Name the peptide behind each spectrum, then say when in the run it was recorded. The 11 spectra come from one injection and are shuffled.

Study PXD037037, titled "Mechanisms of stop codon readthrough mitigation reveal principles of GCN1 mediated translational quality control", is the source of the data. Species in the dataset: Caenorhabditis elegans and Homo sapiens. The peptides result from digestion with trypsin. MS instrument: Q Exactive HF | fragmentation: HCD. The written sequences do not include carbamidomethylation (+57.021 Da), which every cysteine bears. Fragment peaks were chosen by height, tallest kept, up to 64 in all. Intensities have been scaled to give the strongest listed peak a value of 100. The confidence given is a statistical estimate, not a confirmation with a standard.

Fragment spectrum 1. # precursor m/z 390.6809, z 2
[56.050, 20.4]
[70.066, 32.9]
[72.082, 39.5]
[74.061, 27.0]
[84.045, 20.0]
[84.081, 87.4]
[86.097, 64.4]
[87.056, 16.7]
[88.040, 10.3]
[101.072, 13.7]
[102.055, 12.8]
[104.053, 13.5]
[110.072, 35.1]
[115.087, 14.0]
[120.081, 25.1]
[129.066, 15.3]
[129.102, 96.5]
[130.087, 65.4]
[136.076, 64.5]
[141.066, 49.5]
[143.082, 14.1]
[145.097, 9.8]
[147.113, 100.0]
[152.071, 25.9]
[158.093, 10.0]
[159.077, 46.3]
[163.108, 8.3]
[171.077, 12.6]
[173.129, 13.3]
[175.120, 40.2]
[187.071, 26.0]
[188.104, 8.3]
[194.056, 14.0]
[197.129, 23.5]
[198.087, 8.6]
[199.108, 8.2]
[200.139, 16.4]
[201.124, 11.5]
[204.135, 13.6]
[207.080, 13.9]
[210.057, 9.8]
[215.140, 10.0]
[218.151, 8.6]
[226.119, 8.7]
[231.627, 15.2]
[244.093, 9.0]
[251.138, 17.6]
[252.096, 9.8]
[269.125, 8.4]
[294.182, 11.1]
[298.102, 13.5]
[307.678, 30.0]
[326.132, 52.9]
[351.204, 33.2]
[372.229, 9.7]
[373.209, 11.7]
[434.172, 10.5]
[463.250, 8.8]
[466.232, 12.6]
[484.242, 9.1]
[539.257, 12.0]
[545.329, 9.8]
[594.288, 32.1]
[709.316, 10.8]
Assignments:
147.113: y1 +K
294.182: y2 +F
351.204: y3 +G
466.232: y4 +D
594.288: y6 +GA
709.316: y7 +D
187.071: b2 +AD
244.093: b3 +G
129.102: y1-H2O
130.087: y1-NH3
159.077: a2
84.081: K-NH3 immonium
88.040: D immonium
120.081: F immonium
Putative peptide: ADGADGFK, probability 0.99
RT (min): 16.5

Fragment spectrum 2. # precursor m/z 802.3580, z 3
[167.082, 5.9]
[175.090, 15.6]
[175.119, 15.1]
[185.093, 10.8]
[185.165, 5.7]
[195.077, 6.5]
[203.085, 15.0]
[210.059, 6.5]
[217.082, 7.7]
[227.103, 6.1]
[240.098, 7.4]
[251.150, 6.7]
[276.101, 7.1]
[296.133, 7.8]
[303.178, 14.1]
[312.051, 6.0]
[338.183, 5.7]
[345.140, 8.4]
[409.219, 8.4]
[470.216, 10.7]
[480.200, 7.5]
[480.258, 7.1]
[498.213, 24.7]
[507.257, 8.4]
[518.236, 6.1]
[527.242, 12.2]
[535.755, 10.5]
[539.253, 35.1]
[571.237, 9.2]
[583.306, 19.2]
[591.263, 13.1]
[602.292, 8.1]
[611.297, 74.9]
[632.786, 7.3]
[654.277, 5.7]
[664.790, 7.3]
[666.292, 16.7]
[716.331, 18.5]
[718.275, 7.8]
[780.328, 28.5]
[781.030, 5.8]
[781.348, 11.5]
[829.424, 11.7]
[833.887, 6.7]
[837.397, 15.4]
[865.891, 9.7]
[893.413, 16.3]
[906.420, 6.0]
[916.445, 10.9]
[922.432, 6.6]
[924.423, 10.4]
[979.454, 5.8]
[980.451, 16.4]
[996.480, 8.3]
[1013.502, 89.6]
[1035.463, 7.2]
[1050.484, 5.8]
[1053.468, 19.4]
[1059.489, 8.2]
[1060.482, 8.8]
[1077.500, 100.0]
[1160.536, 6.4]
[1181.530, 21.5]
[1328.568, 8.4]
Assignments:
175.119: y1 +R
303.178: y2 +Q
666.292: y5 +SM[Oxidation]E
780.328: y6 +N
893.413: y7 +L
980.451: y8 +S
1077.500: y9 +P
539.253: y9^2+
203.085: b2 +MA
498.213: b5 +ASH
611.297: b6 +L
837.397: b8 +PE
924.423: b9 +S
1053.468: b10 +E
527.242: b10^2+
1181.530: b11 +Q
591.263: b11^2+
1328.568: b12 +M[Oxidation]
664.790: b12^2+
602.292: y5-CH4SO
716.331: y6-CH4SO
916.445: y8-CH4SO
1013.502: y9-CH4SO
1059.489: y9-H2O
1060.482: y9-NH3
507.257: y9-CH4SO^2+
1160.536: y10-CH4SO
480.200: b5-H2O
906.420: b9-H2O
1035.463: b10-H2O
518.236: b10-H2O^2+
175.090: a2
470.216: a5
583.306: a6
167.082: PS-H2O internal
185.093: PS internal
217.082: ES internal
227.103: PE internal
251.150: HL internal
276.101: QM[Oxidation] internal
296.133: ASH internal
338.183: SHL internal
345.140: SEQ internal
409.219: ASHL internal
571.237: PESEQ internal
718.275: PESEQM[Oxidation] internal
Putative peptide: MAASHLPESEQM[Oxidation]PSLNSM[Oxidation]EQR, probability 0.99
RT (min): 63.7

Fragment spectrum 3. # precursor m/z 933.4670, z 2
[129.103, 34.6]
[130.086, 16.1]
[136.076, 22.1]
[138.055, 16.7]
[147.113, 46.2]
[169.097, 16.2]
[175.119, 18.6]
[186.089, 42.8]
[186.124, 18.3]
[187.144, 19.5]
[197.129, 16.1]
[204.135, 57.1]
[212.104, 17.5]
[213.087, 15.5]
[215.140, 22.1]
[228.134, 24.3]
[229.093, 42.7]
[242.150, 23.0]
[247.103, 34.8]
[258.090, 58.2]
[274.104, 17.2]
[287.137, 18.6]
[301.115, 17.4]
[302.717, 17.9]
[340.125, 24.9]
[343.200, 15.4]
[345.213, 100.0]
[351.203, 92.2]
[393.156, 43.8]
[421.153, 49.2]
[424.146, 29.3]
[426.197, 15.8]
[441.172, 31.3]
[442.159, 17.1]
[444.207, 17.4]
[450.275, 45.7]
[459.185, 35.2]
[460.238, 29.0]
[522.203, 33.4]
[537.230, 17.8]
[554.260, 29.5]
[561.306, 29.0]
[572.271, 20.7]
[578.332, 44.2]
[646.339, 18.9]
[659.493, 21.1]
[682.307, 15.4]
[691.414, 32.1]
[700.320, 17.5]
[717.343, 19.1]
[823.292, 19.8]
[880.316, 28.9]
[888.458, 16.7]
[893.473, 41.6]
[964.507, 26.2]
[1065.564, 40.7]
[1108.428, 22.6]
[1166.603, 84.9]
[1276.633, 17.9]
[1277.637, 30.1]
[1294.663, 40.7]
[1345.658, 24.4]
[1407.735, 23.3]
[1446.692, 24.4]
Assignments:
147.113: y1 +K
204.135: y2 +G
351.203: y3 +F
450.275: y4 +V
578.332: y5 +Q
691.414: y6 +I
893.473: y8 +SD
964.507: y9 +A
1065.564: y10 +T
1166.603: y11 +T
1294.663: y12 +Q
1407.735: y13 +L
459.185: b5
572.271: b6 +L
700.320: b7 +Q
129.103: y1-H2O
130.086: y1-NH3
186.124: y2-H2O
561.306: y5-NH3
1276.633: y12-H2O
1277.637: y12-NH3
340.125: b4-H2O
441.172: b5-H2O
442.159: b5-NH3
554.260: b6-H2O
682.307: b7-H2O
186.089: GQ internal
187.144: TL-CO internal
197.129: TL-H2O internal
215.140: TL internal
228.134: QV internal
242.150: LQ internal
274.104: ASD internal
287.137: GQT internal
301.115: DGQ internal
343.200: QTL internal
444.207: SDIQ internal
Putative peptide: GDGQTLQTTASDIQVFGK, probability 0.99
RT (min): 112.4

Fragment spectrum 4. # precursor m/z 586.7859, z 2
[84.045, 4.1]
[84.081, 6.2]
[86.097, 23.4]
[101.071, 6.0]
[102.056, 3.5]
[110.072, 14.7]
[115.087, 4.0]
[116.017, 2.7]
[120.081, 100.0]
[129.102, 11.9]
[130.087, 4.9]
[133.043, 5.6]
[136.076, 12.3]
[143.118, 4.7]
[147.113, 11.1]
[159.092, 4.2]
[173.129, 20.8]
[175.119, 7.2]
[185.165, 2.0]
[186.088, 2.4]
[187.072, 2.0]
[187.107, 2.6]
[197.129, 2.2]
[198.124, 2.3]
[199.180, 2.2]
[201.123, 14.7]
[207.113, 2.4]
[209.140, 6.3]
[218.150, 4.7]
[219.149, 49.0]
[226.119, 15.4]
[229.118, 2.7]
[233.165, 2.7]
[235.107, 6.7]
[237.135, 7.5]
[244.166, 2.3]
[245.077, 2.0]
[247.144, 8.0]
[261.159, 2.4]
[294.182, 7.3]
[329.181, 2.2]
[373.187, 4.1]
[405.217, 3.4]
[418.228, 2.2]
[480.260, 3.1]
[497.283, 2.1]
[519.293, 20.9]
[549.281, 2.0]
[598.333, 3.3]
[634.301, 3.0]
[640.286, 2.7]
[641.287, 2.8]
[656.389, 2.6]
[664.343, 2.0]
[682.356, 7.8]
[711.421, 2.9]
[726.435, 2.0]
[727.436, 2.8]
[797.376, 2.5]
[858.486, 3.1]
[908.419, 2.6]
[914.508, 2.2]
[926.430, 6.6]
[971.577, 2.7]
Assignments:
147.113: y1 +K
294.182: y2 +F
519.293: y4 +PQ
682.356: y5 +Y
797.376: y6 +D
926.430: y7 +E
247.144: b2 +FV
129.102: y1-H2O
130.087: y1-NH3
405.217: y3-NH3
908.419: y7-H2O
219.149: a2
198.124: PQ-CO internal
201.123: VE-CO internal
226.119: PQ internal
229.118: VE internal
245.077: ED internal
373.187: PQF internal
84.045: E-H2O immonium
84.081: K-NH3 immonium
101.071: Q immonium
102.056: E immonium
120.081: F immonium
136.076: Y immonium
Putative peptide: FVEDYPQFK, probability 0.99
RT (min): 87.1

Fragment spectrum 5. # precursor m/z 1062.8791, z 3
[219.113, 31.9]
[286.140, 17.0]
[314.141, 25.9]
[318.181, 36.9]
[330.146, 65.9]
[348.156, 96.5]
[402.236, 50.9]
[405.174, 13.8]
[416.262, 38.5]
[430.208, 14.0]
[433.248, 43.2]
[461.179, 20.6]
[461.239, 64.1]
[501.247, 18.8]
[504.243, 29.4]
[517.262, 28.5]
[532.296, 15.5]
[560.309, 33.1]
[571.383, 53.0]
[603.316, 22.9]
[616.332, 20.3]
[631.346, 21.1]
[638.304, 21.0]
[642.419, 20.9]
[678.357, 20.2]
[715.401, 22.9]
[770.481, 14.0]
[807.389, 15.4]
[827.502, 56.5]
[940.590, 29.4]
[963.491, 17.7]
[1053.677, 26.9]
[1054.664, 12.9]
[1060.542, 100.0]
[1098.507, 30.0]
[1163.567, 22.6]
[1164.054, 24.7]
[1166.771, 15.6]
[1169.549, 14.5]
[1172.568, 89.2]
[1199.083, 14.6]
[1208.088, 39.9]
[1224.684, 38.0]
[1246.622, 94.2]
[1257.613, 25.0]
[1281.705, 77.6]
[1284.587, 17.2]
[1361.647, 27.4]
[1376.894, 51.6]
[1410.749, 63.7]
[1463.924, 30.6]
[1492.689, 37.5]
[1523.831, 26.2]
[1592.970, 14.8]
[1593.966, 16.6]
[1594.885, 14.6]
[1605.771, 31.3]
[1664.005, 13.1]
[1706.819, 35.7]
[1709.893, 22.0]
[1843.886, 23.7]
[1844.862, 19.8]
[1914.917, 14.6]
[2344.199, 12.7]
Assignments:
416.262: y3 +LQR
678.357: y5 +FD
963.491: y8 +GVE
1060.542: y9 +P
1246.622: y10 +W
1361.647: y11 +D
1492.689: y12 +M
1605.771: y13 +L
1706.819: y14 +T
1843.886: y15 +H
1914.917: y16 +A
1172.568: y20^2+
1208.088: y21^2+ +A
1257.613: y22^2+ +V
560.309: b5
1163.567: y20-H2O^2+
1164.054: y20-NH3^2+
1199.083: y21-H2O^2+
286.140: GVE internal
330.146: PSY-H2O internal
348.156: PSY internal
430.208: PGFQ internal
461.239: LPSY internal
501.247: PGFQA internal
504.243: FDLQ internal
631.346: PSYIVA internal
638.304: PGFQAH internal
Putative peptide: VLPSYIVAPGFQAHTLMDWPGVEFDLQR, probability 0.99
RT (min): 143.1

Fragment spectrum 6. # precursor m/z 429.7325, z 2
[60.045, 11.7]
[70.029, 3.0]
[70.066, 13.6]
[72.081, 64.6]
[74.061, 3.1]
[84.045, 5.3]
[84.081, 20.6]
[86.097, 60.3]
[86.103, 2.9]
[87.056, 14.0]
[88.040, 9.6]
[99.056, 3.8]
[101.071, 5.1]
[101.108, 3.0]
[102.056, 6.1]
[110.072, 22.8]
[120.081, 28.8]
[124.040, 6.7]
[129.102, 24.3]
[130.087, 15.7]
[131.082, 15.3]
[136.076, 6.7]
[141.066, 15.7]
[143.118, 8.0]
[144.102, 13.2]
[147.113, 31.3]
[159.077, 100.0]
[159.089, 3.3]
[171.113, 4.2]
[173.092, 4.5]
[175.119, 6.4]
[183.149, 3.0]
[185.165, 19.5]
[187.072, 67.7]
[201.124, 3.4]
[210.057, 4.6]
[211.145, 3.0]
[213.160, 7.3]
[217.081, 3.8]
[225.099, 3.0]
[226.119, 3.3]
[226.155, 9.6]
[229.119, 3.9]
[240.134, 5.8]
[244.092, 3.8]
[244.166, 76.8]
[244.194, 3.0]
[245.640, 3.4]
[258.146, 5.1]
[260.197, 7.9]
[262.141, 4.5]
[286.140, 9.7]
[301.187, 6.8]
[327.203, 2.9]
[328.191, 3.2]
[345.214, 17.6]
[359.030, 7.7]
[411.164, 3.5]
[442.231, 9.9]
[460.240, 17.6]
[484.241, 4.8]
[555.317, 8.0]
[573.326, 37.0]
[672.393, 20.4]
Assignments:
147.113: y1 +K
244.166: y2 +P
345.214: y3 +T
460.240: y4 +D
573.326: y5 +I
672.393: y6 +V
187.072: b2 +DA
286.140: b3 +V
129.102: y1-H2O
130.087: y1-NH3
226.155: y2-H2O
327.203: y3-H2O
328.191: y3-NH3
442.231: y4-H2O
555.317: y5-H2O
88.040: a1
159.077: a2
258.146: a3
143.118: AV-CO internal
171.113: AV internal
185.165: VI-CO internal
201.124: ID-CO internal
213.160: VI internal
217.081: DT internal
229.119: ID internal
70.066: P immonium
72.081: V immonium
74.061: T immonium
84.081: K-NH3 immonium
86.097: L/I immonium
101.108: K immonium
Putative peptide: DAVIDTPK, probability 0.99
RT (min): 42.0

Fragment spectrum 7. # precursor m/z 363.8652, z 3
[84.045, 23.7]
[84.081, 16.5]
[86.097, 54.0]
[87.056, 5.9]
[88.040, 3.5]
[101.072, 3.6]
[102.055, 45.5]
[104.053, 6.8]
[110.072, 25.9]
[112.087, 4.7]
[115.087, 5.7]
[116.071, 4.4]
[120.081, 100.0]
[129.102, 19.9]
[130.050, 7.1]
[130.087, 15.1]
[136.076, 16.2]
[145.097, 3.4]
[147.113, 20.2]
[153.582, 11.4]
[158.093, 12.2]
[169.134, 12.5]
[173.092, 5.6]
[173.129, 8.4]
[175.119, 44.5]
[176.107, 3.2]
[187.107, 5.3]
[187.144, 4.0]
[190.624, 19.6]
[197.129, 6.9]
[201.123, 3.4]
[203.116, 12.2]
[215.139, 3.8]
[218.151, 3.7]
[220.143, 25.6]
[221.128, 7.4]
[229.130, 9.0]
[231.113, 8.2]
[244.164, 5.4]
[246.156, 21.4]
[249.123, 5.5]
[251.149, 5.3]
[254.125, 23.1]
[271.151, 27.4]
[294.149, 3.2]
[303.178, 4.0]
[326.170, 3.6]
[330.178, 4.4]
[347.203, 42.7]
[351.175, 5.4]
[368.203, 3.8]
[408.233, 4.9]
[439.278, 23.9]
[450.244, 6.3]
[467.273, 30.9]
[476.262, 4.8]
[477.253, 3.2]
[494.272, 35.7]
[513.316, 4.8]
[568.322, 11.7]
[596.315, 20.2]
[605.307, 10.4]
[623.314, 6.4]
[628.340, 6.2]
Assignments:
175.119: y1 +R
246.156: y2 +A
347.203: y3 +T
494.272: y4 +F
623.314: y5 +E
271.151: b2 +NR
368.203: b3 +P
467.273: b4 +V
596.315: b5 +E
158.093: y1-NH3
229.130: y2-NH3
330.178: y3-NH3
476.262: y4-H2O
605.307: y5-H2O
254.125: b2-NH3
351.175: b3-NH3
450.244: b4-NH3
87.056: a1
439.278: a4
568.322: a5
145.097: TA-CO internal
169.134: PV-CO internal
173.092: TA internal
197.129: PV internal
221.128: FT-CO internal
231.113: FT-H2O internal
249.123: FT internal
326.170: PVE internal
84.045: E-H2O immonium
102.055: E immonium
112.087: R-NH3 immonium
120.081: F immonium
Putative peptide: NRPVEFTAR, probability 0.99
RT (min): 30.9

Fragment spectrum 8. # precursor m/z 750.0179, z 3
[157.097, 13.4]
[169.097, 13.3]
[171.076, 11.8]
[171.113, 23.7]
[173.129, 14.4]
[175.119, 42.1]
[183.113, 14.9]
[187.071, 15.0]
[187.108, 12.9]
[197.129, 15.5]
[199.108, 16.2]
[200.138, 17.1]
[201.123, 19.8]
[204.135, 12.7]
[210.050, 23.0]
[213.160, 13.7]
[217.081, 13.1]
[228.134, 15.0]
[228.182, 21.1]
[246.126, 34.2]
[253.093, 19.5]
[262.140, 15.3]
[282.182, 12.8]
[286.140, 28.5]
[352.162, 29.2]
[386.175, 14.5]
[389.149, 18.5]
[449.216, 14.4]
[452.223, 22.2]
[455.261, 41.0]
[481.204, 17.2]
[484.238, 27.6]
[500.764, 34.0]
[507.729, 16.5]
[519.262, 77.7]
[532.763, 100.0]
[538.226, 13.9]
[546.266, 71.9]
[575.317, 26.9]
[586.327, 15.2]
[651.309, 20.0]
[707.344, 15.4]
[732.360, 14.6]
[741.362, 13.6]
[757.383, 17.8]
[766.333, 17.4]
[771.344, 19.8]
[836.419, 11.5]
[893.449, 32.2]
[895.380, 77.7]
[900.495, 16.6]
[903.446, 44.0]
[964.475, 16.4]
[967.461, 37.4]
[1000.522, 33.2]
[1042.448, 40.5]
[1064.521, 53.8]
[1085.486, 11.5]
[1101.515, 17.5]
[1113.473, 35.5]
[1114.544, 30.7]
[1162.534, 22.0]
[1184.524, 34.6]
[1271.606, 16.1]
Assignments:
519.262: y4
771.344: y6 +HD
386.175: y6^2+
967.461: y8 +PV
484.238: y8^2+
1064.521: y9 +P
532.763: y9^2+
352.162: b3 +VDH
481.204: b4 +E
538.226: b5 +G
651.309: b6 +L
766.333: b7 +D
895.380: b8 +E
1042.448: b9 +F
1113.473: b10 +A
1184.524: b11 +A
455.261: y4-CH4SO
707.344: y6-CH4SO
1000.522: y9-CH4SO
500.764: y9-CH4SO^2+
187.108: a2
1085.486: a10
286.140: GLD internal
449.216: PVHD internal
546.266: PPVHD internal
Putative peptide: VDHEGLDEFAAPPVHDPM[Oxidation]QK, probability 0.99
RT (min): 85.1

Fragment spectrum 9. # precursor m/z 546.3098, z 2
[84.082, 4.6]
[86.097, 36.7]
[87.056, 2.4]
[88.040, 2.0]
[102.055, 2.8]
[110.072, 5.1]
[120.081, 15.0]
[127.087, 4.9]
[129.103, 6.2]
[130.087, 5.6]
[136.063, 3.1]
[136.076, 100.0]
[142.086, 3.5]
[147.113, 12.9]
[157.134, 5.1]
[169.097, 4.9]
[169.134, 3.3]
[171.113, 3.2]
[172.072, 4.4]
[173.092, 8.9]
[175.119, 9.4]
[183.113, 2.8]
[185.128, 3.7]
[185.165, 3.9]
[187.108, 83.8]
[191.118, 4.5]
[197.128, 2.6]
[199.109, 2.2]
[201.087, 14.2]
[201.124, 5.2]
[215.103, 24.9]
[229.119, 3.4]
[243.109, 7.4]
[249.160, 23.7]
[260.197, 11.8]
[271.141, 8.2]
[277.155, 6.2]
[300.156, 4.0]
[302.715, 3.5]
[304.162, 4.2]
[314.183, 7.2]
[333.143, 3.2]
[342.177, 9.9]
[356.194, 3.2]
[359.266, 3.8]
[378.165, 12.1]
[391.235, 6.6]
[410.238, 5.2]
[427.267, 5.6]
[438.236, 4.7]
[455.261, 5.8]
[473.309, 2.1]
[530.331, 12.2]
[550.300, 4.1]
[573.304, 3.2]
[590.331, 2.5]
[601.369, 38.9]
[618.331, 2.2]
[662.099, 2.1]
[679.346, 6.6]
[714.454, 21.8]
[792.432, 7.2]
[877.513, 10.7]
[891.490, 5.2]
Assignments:
147.113: y1 +K
260.197: y2 +L
359.266: y3 +V
473.309: y4 +N
530.331: y5 +G
601.369: y6 +A
714.454: y7 +L
877.513: y8 +Y
215.103: b2 +DV
378.165: b3 +Y
129.103: y1-H2O
130.087: y1-NH3
88.040: a1
187.108: a2
157.134: LA-CO internal
172.072: GN internal
185.128: LA internal
243.109: AGN internal
249.160: YL-CO internal
271.141: GNV internal
277.155: YL internal
342.177: AGNV internal
356.194: LAGN internal
84.082: K-NH3 immonium
86.097: L/I immonium
87.056: N immonium
136.076: Y immonium
Putative peptide: DVYLAGNVLK, probability 0.99
RT (min): 102.6

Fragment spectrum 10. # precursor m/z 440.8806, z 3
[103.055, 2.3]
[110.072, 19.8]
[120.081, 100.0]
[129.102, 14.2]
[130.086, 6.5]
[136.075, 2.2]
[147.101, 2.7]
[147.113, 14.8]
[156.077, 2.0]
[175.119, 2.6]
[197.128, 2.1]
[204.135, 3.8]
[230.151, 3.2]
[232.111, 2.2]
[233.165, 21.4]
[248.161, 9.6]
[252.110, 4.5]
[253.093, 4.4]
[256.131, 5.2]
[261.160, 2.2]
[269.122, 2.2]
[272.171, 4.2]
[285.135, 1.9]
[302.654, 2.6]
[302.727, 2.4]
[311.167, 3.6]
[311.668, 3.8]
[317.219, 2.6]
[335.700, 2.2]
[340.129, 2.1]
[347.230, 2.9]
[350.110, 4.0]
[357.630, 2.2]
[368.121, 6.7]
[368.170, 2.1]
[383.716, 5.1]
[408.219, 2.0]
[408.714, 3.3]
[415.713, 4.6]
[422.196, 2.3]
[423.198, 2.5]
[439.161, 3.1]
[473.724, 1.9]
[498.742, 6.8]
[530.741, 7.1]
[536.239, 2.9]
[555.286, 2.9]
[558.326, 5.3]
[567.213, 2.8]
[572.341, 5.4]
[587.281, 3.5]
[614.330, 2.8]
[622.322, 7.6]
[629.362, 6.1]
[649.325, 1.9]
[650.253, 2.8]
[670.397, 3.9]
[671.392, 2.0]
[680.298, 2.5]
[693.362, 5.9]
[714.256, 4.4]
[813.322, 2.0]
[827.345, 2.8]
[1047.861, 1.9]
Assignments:
147.113: y1 +K
248.161: y2 +T
347.230: y3 +V
622.322: y6 +GAM[Oxidation]
311.668: y6^2+
693.362: y7 +A
415.713: y8^2+ +H
530.741: y10^2+ +DD
587.281: y11^2+ +I
261.160: b2 +FI
129.102: y1-H2O
130.086: y1-NH3
230.151: y2-H2O
558.326: y6-CH4SO
629.362: y7-CH4SO
383.716: y8-CH4SO^2+
498.742: y10-CH4SO^2+
555.286: y11-CH4SO^2+
233.165: a2
253.093: DH internal
368.121: DDH internal
439.161: DDHA internal
110.072: H immonium
120.081: F immonium
Putative peptide: FIDDHAGAM[Oxidation]VTK, probability 0.99
Likely also present: FHHNIPPSALGK (3+, m/z 439.91): y2 204.135, b2 285.135, y3 317.219, b3 422.196, b4 536.239, y6 572.341, b5 649.325
RT (min): 41.9

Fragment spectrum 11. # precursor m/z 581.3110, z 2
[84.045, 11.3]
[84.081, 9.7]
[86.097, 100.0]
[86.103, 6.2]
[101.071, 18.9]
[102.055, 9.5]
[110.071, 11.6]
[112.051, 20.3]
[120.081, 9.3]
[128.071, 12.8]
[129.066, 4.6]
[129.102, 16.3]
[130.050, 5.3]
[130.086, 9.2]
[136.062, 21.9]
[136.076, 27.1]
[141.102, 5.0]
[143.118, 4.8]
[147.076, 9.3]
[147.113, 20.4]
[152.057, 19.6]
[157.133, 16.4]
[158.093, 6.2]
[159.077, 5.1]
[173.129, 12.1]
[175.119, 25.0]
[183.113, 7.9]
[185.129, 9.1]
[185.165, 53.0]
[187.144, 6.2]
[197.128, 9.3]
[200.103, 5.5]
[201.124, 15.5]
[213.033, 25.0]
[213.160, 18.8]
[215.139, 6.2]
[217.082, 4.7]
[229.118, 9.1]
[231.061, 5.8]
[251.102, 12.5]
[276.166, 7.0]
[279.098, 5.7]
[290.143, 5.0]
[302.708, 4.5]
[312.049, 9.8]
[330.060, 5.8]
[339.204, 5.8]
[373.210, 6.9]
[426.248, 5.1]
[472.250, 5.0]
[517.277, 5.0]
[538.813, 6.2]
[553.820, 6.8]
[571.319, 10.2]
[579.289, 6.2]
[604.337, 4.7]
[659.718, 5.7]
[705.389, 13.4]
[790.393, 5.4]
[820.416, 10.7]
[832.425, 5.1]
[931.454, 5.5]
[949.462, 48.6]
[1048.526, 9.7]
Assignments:
175.119: y1 +R
276.166: y2 +T
604.337: y5 +SQL
705.389: y6 +T
820.416: y7 +D
949.462: y8 +E
1048.526: y9 +V
213.160: b2 +IV
158.093: y1-NH3
931.454: y8-H2O
185.165: a2
84.045: E-H2O immonium
86.097: L/I immonium
101.071: Q immonium
102.055: E immonium
Putative peptide: IVEDTSQLTR, probability 0.99
RT (min): 48.7